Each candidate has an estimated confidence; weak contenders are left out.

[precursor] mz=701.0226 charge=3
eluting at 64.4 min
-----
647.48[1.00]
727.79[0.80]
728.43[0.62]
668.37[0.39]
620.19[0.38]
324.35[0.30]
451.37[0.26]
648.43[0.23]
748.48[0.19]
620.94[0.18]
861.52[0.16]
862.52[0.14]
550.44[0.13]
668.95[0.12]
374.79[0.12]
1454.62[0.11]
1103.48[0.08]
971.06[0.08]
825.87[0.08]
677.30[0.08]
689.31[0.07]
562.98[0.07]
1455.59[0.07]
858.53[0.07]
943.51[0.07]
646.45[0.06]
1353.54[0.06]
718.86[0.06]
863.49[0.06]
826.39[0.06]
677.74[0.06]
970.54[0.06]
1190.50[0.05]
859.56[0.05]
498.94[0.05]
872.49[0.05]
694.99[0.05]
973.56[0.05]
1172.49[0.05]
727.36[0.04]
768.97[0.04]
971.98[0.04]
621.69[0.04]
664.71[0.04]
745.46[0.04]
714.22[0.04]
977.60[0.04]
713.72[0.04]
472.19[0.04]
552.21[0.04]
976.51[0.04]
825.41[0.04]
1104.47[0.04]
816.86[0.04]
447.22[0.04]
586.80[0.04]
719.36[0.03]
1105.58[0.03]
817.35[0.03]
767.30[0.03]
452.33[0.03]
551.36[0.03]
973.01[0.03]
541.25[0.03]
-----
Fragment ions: 324.35 = y3^2+ | 374.79 = y4^2+ | 451.37 = y1 | 452.33 = y1 13C | 550.44 = y2 | 586.80 = b8-H2O^2+ | 647.48 = y3 | 648.43 = y3 13C | 668.37 = b9-H2O^2+ | 677.30 = b9^2+ | 718.86 = b10-H2O^2+ | 727.79 = b10^2+ | 748.48 = y4 | 816.86 = b12-H2O^2+ | 825.87 = b12^2+ | 872.49 = b5 | 943.51 = b6 | 1103.48 = b7 | 1104.47 = b7 13C | 1190.50 = b8 | 1353.54 = b9 | 1454.62 = b10 | 1455.59 = b10 13C
Best match: (tmtpro)-MDGTYAC(cam)SYTPVK(tmtpro)
Reliability: secure, 99%
Modifications: a TMTpro tag on the N-terminus, carbamidomethylation on C7 and a TMTpro tag on K13 | Formula: C80[13C]14H147N17[15N]4O28S2 | Theoretical neutral mass: 2100.0517 Da | Precursor error: -2.7 ppm | Bond coverage: 8 of 12 | Source protein: Filamin-B (FLNB, O75369) | Position in protein: 700-712 | Species: Homo sapiens | Measured neutral mass: 2100.046 Da

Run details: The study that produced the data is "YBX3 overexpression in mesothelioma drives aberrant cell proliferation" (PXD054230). The sample derives from Homo sapiens. Experimental condition: material: cultured cells; mixed conditions: mesothelioma patient-derived cell lines 7T, 8T, 13T and healthy primary control cells. Peptides were generated by digestion with trypsin. Instrument: Orbitrap Fusion Lumos (fragmentation by CID). The fragment scans are low resolution (about ±0.5 m/z).